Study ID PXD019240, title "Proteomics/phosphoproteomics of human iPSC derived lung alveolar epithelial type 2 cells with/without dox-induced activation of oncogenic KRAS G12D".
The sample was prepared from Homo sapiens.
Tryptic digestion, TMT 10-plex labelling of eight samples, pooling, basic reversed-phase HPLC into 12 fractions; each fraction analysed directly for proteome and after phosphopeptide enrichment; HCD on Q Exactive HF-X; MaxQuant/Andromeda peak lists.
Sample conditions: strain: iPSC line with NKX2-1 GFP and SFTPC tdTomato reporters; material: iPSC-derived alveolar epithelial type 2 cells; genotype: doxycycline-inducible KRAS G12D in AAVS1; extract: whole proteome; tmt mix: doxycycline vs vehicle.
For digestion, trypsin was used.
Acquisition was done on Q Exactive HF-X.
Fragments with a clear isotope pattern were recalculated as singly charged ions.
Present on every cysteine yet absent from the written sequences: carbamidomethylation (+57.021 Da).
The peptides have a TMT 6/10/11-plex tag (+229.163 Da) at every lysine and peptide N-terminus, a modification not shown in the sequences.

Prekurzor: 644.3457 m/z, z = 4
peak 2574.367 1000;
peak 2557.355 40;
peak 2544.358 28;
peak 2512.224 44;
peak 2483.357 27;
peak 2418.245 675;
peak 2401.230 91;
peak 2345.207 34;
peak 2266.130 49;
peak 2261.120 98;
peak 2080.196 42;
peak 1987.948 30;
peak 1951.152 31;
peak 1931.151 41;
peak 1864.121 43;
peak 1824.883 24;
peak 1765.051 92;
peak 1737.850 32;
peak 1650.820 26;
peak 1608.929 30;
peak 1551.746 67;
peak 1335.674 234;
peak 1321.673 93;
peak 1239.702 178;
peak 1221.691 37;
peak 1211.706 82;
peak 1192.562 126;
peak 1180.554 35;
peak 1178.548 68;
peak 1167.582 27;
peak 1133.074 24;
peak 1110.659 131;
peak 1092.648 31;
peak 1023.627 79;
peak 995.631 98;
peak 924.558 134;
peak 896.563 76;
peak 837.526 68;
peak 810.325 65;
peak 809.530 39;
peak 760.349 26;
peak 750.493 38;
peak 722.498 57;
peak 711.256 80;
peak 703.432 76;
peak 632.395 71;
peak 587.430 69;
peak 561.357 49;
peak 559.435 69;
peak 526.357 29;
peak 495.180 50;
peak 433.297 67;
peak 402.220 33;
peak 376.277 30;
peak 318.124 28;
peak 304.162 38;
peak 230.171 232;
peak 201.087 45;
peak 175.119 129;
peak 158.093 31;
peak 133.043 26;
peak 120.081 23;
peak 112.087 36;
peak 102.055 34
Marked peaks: [(175.12, "y1 +R"), (495.18, "y3 +CC"), (711.26, "y5 +SE"), (810.33, "y6 +V"), (1167.58, "y7 +K"), (1335.67, "y9 +PA"), (1551.75, "y11 +SE"), (1650.82, "y12 +V"), (1737.85, "y13 +S"), (1824.88, "y14 +S"), (1987.95, "y15 +Y"), (587.43, "b1 +K"), (750.49, "b2 +Y"), (837.53, "b3 +S"), (924.56, "b4 +S"), (1023.63, "b5 +V"), (1110.66, "b6 +S"), (1239.70, "b7 +E"), (1765.05, "b10 +PAK"), (1864.12, "b11 +V"), (1951.15, "b12 +S"), (2080.20, "b13 +E"), (158.09, "y1-NH3"), (318.12, "y2-NH3"), (1092.65, "b6-H2O"), (1221.69, "b7-H2O"), (559.44, "a1"), (722.50, "a2"), (809.53, "a3"), (896.56, "a4"), (995.63, "a5"), (1211.71, "a7"), (2574.37, "parent"), (526.36, "int(PAK)"), (102.06, "imm(E)"), (112.09, "imm(R-NH3)"), (133.04, "imm(C(cam))"), (230.17, "tag ion")]
Best candidate: KYSSVSEPAKVSECCR
ID confidence: 99%
Modified residues: only the fixed ones; Error: -0.5 ppm; Matched intensity: 65%; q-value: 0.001; Protein match: Phospholipase A-2-activating protein (PLAA, Q9Y263); Residues: 774-789